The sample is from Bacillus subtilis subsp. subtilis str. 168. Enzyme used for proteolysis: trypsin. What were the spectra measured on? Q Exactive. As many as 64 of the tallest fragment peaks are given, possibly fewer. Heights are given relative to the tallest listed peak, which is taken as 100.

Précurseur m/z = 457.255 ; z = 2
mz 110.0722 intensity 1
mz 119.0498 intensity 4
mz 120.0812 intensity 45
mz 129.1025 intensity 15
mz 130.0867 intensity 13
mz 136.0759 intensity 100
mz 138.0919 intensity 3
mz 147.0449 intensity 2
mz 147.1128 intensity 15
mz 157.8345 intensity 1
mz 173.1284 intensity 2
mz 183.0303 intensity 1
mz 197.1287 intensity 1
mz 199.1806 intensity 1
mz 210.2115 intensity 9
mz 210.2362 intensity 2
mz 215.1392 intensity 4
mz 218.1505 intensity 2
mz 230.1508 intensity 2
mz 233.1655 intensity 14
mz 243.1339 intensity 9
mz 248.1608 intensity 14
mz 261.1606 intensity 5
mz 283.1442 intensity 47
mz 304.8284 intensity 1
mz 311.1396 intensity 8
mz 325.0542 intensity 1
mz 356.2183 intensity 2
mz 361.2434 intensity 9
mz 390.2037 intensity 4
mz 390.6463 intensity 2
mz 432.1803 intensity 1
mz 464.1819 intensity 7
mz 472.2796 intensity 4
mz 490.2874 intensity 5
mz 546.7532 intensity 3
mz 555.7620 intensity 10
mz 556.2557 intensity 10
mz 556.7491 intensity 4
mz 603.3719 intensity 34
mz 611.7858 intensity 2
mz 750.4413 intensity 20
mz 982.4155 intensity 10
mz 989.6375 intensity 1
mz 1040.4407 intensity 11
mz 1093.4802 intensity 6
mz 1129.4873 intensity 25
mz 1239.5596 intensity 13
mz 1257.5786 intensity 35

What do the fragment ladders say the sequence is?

Precursor m/z = 457.255, charge = 2+, neutral mass = 912.495 Da.

For the y series, read from the C-terminus and start from water plus a proton (19.018):
y1 147.1128: +128.0950 = K
y2 248.1608: +101.0480 = T
y3 361.2434: +113.0826 = L/I
y4 490.2874: +129.0440 = E
y5 603.3719: +113.0845 = L/I
y6 750.4413: +147.0694 = F
Taking the last y ion from MH+ leaves 163.06 = Y

The peptide assignment is YFIELTK, for which the calculated mass is 912.496 Da. The ladders do not distinguish L from I.

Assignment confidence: 99%
Peak annotations:
m/z 147.11: y1
m/z 248.16: y2
m/z 361.24: y3
m/z 490.29: y4
m/z 603.37: y5
m/z 750.44: y6
m/z 311.14: b2
m/z 129.10: y1-H2O
m/z 130.09: y1-NH3
m/z 230.15: y2-H2O
m/z 472.28: y4-H2O
m/z 283.14: a2
m/z 197.13: LT-H2O internal
m/z 215.14: LT internal
m/z 233.17: FI-CO internal
m/z 243.13: IE internal
m/z 261.16: FI internal
m/z 356.22: IEL internal
m/z 390.20: FIE internal
m/z 120.08: imm. F
m/z 136.08: imm. Y